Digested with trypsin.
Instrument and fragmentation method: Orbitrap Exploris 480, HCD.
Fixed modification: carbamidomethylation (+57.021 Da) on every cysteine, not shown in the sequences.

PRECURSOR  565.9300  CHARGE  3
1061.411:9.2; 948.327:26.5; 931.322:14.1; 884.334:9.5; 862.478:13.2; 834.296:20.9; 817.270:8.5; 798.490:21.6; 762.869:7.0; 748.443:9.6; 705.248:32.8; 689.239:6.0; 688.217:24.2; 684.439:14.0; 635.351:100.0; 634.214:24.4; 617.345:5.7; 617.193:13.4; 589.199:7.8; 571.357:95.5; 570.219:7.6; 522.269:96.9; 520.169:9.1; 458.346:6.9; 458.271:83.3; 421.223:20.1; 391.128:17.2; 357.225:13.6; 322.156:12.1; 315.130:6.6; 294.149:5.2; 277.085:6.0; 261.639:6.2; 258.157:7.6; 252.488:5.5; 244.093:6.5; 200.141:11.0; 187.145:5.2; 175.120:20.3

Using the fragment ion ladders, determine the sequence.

Precursor (3+) at m/z 565.9300: neutral mass 1694.768 Da.

The y ladder begins at 19.018 (water plus a proton) and is read from the C-terminus:
y1 175.120: +156.102 = R
y2 322.156: +147.036 = M(+15.99)
y3 421.223: +99.067 = V
y4 522.269: +101.046 = T
y5 635.351: +113.082 = L/I
y6 748.443: +113.092 = L/I
y7 862.478: +114.035 = N
Step from the last y ion to MH+: 833.30 = a stretch of undetermined residues

The b ladder begins at 1.007 (a proton) and is read from the N-terminus:
b 244.093: +243.086 = possibly D + Q, or E + N, or G + W (order not shown)
b 391.128: +147.035 = M(+15.99)
b 520.169: +129.041 = E
b 634.214: +114.045 = N
b 705.248: +71.034 = A
b 834.296: +129.048 = E
b 948.327: +114.031 = N
b 1061.411: +113.084 = L/I

The steps fix <243.086>M(+15.99)ENAENLLTVM(+15.99)R, where a mass stands for residues that they leave open. L stands for leucine or isoleucine, which have the same mass.

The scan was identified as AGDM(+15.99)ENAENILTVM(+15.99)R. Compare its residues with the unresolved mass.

AGD weighs 243.086, for the gap of 243.086.
Total: 1694.760 Da calculated, 1694.768 Da from the precursor.

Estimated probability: 99%
Marked peaks: 175.120: y1+; 244.093: b3+; 258.157: y2-CH4SO+; 261.639: y4++; 277.085: internal M(+15.99)E; 315.130: internal ENA; 322.156: y2+; 357.225: y3-CH4SO+; 391.128: b4+; 421.223: y3+; 458.271: y4-CH4SO+; 520.169: b5+; 522.269: y4+; 570.219: b6-CH4SO+; 571.357: y5-CH4SO+; 617.193: b6-NH3+; 617.345: y5-H2O+; 634.214: b6+; 635.351: y5+; 684.439: y6-CH4SO+; 688.217: b7-NH3+; 705.248: b7+; 748.443: y6+; 817.270: b8-NH3+; 834.296: b8+; 862.478: y7+; 884.334: b9-CH4SO+; 931.322: b9-NH3+; 948.327: b9+; 1061.411: b10+